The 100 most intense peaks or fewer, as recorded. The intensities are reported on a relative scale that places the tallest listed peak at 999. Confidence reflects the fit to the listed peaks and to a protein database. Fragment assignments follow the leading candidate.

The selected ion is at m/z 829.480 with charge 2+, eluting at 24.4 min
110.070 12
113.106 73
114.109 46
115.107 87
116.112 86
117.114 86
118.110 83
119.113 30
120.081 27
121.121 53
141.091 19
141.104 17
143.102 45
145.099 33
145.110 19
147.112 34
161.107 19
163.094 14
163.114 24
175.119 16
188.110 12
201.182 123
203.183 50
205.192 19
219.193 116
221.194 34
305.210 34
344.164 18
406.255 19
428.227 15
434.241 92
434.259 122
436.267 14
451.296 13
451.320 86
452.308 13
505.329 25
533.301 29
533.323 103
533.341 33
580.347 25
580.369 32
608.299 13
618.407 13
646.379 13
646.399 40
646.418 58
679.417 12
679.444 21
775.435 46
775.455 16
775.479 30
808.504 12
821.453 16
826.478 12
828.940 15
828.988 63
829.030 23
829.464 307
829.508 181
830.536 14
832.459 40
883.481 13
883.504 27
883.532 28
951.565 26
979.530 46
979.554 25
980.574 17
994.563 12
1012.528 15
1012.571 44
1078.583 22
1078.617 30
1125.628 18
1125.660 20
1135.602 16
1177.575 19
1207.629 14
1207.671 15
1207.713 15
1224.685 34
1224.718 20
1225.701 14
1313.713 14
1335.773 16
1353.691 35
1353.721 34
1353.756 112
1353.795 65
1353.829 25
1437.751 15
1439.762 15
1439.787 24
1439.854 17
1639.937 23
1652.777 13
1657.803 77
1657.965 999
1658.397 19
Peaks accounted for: 113.11 -> reporter ion; 114.11 -> reporter ion; 115.11 -> reporter ion; 116.11 -> reporter ion; 117.11 -> reporter ion; 118.11 -> reporter ion; 119.11 -> reporter ion; 121.12 -> reporter ion; 406.26 -> a1; 434.26 -> b1; 451.32 -> y1; 505.33 -> a2; 533.32 -> b2; 580.37 -> y2; 618.41 -> a3; 646.40 -> b3; 679.42 -> y3; 775.46 -> b4; 808.50 -> y4-H2O; 832.46 -> b5; 883.53 -> y5; 979.53 -> b6; 994.56 -> y6-H2O; 1012.57 -> y6; 1078.62 -> b7; 1125.66 -> y7; 1207.67 -> b8; 1207.71 -> y8-NH3; 1224.72 -> y8; 1657.97 -> parent
Putative peptide: [+304.2054]-EVIEGFVEK[+304.2054]
Confidence: confident
Modifications: an iTRAQ 8-plex tag on the N-terminus and an iTRAQ 8-plex tag on K9; Molecular formula: C62[13C]14H124N16[15N]2O22; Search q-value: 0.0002

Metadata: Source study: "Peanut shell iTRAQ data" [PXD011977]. The sample is from Arachis hypogaea. Proteolytic enzyme: trypsin. The experiment used TripleTOF 5600 as its mass spectrometer.